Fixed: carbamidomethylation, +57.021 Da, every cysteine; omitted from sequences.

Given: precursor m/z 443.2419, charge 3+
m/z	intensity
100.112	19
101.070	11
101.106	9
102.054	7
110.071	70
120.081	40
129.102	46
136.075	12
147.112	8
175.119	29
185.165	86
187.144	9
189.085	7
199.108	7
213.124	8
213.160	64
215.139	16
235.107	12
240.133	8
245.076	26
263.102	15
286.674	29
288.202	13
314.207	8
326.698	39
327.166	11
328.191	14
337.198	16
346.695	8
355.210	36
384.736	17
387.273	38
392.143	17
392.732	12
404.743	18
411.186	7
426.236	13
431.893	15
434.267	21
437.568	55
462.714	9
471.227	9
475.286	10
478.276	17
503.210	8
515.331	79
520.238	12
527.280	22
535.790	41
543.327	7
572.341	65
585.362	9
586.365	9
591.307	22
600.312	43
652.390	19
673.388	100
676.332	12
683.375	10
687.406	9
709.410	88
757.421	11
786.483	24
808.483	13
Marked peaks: 175.119 (y1 +R), 288.202 (y2 +L), 387.273 (y3 +V), 515.331 (y4 +Q), 652.390 (y5 +H), 326.698 (y5^2+), 709.410 (y6 +G), 355.210 (y6^2+), 808.483 (y7 +V), 404.743 (y7^2+), 478.276 (y8^2+ +F), 535.790 (y9^2+ +D), 600.312 (y10^2+ +E), 520.238 (b4), 676.332 (b6 +VG), 471.227 (b8^2+ +HQ), 346.695 (y6-NH3^2+), 527.280 (y9-NH3^2+), 591.307 (y10-H2O^2+), 240.133 (b2-H2O), 503.210 (b4-NH3), 462.714 (b8-NH3^2+), 101.106 (a1), 437.568 (parent-NH3^3+), 185.165 (internal-VL-CO), 213.160 (internal-VL), 235.107 (internal-DF-CO), 245.076 (internal-ED), 263.102 (internal-DF), 392.143 (internal-EDF), 101.070 (Imm-Q), 102.054 (Imm-E), 110.071 (Imm-H), 120.081 (Imm-F)
Interpretation: KEDFVGHQVLR
Certainty: 99%
Not ruled out: none in contention
Modifications: none; Chemical formula: C59H94N18O17; Precursor mass error: -0.4 ppm; Explained intensity: 64%; Organism: Homo sapiens; Neutral mass: 1326.704 Da

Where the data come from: The analysed material came from Homo sapiens. Fragmentation mode: HCD.